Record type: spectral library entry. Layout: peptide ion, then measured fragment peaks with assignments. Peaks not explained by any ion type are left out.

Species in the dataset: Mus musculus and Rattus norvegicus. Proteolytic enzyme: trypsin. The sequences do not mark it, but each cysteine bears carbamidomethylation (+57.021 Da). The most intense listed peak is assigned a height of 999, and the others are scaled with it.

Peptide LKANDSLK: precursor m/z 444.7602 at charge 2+
129.102 999 y1-H2O
130.087 78 y1-NH3
147.113 111 y1
225.160 27 b2-NH3
242.186 40 b2
260.197 42 y2
301.115 30 AND internal
313.222 14 b3
347.228 85 y3
379.706 105 y7-NH3 2+
388.148 37 ANDS internal
388.219 154 y7 2+
429.209 26 KAND internal
462.254 37 y4
576.299 80 y5
611.314 17 b6-H2O
612.300 17 b6-NH3
629.327 56 b6
647.334 655 y6
775.431 147 y7
Est. probability: 99%